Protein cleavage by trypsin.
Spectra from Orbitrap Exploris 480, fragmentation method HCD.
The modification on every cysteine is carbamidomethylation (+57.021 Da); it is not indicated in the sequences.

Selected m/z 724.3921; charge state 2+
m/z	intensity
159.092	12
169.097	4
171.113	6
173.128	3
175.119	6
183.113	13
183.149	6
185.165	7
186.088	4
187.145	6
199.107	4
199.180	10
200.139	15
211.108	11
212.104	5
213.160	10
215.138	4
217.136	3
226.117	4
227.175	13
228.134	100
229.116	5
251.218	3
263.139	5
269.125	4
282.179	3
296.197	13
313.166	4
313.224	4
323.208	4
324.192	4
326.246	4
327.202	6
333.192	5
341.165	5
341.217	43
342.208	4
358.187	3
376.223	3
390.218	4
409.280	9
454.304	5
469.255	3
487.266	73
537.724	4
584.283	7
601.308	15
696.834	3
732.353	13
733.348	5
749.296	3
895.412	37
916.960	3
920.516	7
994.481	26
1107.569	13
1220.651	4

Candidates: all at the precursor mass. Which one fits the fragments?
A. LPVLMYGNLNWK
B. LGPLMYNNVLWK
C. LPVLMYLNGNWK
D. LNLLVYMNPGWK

D (LNLLVYMNPGWK). Matched fragment ions of the b and y series: 1 for A, 2 for B, 1 for C and 12 for D.

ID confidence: 99%
Annotated peaks:
159.092 imm(W)
185.165 int(LV-CO)
199.180 int(LL-CO)
200.139 a2
211.108 b2-NH3
212.104 int(NP)
213.160 int(LV)
227.175 int(LL)
228.134 b2
263.139 int(VY)
269.125 int(NPG)
313.224 a3
323.208 b3-H2O
324.192 b3-NH3
326.246 int(LLV)
333.192 y2
341.217 b3
376.223 int(LVY)
390.218 y3
454.304 b4
469.255 y4-H2O
487.266 y4
584.283 y5-NH3
601.308 y5
732.353 y6
895.412 y7
994.481 y8
1107.569 y9
1220.651 y10